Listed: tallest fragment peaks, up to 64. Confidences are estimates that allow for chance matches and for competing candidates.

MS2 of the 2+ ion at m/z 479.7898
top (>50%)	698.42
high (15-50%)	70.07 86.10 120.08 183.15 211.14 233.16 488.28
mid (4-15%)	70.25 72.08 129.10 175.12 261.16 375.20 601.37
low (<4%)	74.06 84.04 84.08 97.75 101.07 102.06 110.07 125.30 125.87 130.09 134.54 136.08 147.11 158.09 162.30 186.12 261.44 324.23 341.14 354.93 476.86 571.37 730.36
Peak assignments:
175.12,y1
375.20,y3
488.28,y4
601.37,y5
698.42,y6
261.16,b2
158.09,y1-NH3
233.16,a2
183.15,IP-CO internal
211.14,IP internal
324.23,IPI internal
70.07,imm. P
84.04,imm. E-H2O
86.10,imm. L/I
102.06,imm. E
120.08,imm. F
First choice: FIPIIAER (prob. 99%)
Elemental formula: C46H75N11O11
Calculated mass: 957.5648 Da
Mass error: +0.3 ppm
Bond coverage: 5 of 7
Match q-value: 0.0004
Organism: Flavobacterium johnsoniae
Neutral mass: 957.565 Da

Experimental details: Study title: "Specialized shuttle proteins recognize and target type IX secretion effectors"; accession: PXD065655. Species sampled: Flavobacterium johnsoniae. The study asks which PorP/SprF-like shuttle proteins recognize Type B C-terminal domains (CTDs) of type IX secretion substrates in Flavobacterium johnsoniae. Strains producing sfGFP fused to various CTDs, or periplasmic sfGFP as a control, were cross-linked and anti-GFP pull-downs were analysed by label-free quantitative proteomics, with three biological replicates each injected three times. The sample: strain: CJ1827 (streptomycin-resistant derivative of ATCC 17061); material: cell lysate; medium: Casitone Yeast Extract (CYE); extract: anti-GFP co-immunoprecipitation after DSSO cross-linking. Protease used: trypsin. The data come from Q Exactive Plus. Where isotope peaks gave a fragment's charge, it was converted to its singly charged m/z.